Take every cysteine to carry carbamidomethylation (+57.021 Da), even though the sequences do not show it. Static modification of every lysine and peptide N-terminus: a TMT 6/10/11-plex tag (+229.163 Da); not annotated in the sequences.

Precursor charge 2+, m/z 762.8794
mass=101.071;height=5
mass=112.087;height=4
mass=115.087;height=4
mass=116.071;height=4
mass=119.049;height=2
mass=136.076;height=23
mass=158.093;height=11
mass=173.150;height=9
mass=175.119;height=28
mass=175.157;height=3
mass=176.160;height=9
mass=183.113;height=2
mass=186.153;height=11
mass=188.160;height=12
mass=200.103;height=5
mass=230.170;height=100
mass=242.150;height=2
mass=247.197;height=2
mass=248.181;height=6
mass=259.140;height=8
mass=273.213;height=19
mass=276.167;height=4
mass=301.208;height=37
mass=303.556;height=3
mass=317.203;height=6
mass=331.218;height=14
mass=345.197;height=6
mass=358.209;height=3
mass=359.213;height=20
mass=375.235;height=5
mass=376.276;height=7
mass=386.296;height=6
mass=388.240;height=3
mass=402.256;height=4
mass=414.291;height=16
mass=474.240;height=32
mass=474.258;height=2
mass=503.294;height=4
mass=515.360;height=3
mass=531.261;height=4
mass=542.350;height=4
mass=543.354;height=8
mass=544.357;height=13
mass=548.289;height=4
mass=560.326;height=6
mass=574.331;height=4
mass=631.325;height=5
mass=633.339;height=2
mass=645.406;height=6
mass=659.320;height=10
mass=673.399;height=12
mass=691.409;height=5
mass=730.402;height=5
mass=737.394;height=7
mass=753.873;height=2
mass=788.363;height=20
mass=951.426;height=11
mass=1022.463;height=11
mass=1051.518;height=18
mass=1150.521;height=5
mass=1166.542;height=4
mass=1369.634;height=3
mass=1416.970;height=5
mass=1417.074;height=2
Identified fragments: {"immonium Q": 101.071, "immonium R-NH3": 112.087, "immonium Y": 136.076, "y1-NH3": 158.093, "y1": 175.119, "cleaved tag": 230.170, "y2-NH3": 259.140, "y2": 276.167, "a1": 331.218, "y3-NH3": 358.209, "b1": 359.213, "y3": 375.235, "b2": 474.240, "y4": 503.294, "b3": 531.261, "y5": 574.331, "a4": 631.325, "b4": 659.320, "y6": 737.394, "precursor-H2O²⁺": 753.873, "b5": 788.363, "b6": 951.426, "b7": 1022.463, "y9": 1051.518, "b8": 1150.521, "y10": 1166.542}
Likeliest peptide: EDGQEYAQVTR
Assignment confidence: almost certain, 99%
Monoisotopic mass: 1523.7419 Da | Matched intensity: 58% | Backbone bonds with an ion: 10 of 10 | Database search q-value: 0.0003 | Source protein: S1-like domain-containing protein (EMIHUDRAFT_68064, R1DK29) | Location: 24-34 | Neutral mass: 1523.744 Da

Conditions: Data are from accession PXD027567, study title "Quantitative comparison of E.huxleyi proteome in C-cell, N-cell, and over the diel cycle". The sample comes from Emiliania huxleyi. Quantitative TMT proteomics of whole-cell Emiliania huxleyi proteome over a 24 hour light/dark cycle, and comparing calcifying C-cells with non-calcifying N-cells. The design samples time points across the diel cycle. The proteins underwent trypsin digestion. Fragmentation by HCD; spectra measured on Q Exactive HF.